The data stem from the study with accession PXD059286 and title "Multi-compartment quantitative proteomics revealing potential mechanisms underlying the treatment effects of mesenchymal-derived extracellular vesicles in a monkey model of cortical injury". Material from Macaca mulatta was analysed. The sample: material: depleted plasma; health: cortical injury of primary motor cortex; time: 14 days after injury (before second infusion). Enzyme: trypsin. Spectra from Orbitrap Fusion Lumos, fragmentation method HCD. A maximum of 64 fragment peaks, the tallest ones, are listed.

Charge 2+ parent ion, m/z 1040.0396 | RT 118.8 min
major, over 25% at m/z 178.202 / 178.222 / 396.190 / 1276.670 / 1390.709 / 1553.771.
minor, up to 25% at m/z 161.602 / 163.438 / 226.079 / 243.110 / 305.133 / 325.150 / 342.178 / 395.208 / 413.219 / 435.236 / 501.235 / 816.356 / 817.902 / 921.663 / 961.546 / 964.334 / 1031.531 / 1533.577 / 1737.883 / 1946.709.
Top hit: QNVAIYNPSMGVSVLAPYR, 90%
PTMs: none
Chemical formula: C93H147N25O27S
Calculated mass: 2078.0619 Da
Mass error: +1.3 ppm
Matched intensity: 61%
Cleavages seen: 8 of 18
Protein: Nectin-1 (NECTIN1, G7NCL1)
Protein positions: 79-97
Neutral mass: 2078.065 Da
Peaks accounted for:
226.079	b2-NH3+
243.110	b2+
325.150	b3-NH3+
342.178	b3+
395.208	b4-H2O+
396.190	b4-NH3+
413.219	b4+
435.236	y3+
961.546	y9+
1031.531	p-NH3++
1276.670	y12+
1390.709	y13+
1553.771	y14+
1737.883	y16+